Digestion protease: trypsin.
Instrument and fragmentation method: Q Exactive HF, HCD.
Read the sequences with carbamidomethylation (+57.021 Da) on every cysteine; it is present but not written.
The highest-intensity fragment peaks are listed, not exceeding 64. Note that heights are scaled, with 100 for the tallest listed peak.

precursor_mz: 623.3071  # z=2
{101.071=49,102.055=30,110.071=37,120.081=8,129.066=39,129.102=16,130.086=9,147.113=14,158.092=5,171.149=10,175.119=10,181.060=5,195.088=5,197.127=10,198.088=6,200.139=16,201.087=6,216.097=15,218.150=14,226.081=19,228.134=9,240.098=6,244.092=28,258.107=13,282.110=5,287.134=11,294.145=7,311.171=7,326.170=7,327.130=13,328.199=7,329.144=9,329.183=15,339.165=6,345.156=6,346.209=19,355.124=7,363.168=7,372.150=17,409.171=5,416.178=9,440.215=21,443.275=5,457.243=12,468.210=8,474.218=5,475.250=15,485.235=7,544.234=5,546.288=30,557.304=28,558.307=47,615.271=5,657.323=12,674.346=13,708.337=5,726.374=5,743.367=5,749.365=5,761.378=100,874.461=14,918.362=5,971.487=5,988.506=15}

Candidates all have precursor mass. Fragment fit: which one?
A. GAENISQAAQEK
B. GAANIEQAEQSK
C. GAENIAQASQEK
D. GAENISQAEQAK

D fits best. The matched b and y ions number 11 for A, 2 for B, 8 for C and 13 for D.

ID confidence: very strong
Interpreted peaks: a2 (101.071), immonium E (102.055), b2 (129.066), y1-H2O (129.102), y1-NH3 (130.086), y1 (147.113), int. SQ-H2O (198.088), y2-H2O (200.139), int. AE (201.087), int. SQ (216.097), y2 (218.150), int. EN-H2O (226.081), int. NI (228.134), b3-H2O (240.098), int. EN (244.092), b3 (258.107), int. SQA (287.134), y3-H2O (328.199), int. QAE (329.144), y3-NH3 (329.183), y3 (346.209), b4-NH3 (355.124), b4 (372.150), int. SQAE (416.178), y4-H2O (457.243), b5-NH3 (468.210), y4 (475.250), b5 (485.235), y5 (546.288), y6-NH3 (657.323), y6 (674.346), y7-H2O (743.367), y7 (761.378), y8 (874.461), y9-NH3 (971.487), y9 (988.506)